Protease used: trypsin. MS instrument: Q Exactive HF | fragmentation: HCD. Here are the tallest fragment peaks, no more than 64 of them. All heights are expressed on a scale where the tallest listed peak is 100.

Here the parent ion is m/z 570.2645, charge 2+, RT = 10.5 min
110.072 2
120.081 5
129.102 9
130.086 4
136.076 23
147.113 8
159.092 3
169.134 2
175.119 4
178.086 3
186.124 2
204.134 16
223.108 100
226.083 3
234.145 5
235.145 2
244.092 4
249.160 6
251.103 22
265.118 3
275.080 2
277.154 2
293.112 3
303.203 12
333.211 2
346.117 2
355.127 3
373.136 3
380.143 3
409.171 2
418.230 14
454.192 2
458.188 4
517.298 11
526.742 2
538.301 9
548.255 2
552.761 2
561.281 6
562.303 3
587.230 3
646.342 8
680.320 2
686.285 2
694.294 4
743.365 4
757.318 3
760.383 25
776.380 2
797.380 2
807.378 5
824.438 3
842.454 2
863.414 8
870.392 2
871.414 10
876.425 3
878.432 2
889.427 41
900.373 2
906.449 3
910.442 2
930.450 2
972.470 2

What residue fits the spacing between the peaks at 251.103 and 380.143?
The difference is 129.040, which corresponds to glutamate (E), residue mass 129.043.

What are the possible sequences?
SYENEVDVGK, probability 0.99

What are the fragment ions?
mz,ion
223.108,a2
889.427,y8
760.383,y7
136.076,immonium Y
251.103,b2
204.134,y2
418.230,y4
303.203,y3
517.298,y5
871.414,y8-H2O
129.102,y1-H2O
147.113,y1
646.342,y6
244.092,int EN
458.188,int NEVD
130.086,y1-NH3
265.118,int YE-CO
373.136,int ENE
380.143,b3
226.083,int EN-H2O
355.127,int ENE-H2O
293.112,int YE
186.124,y2-H2O

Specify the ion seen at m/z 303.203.
m/z 303.203 is assigned as y3, that is, the last 3 residues (VGK), charge 1+.

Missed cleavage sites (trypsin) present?
There are none.

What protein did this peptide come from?
alcohol dehydrogenase (NADP(+)) (tat, A0A8D3E3R1), residues 254 to 263; the same sequence is also encoded elsewhere (other genes: 1).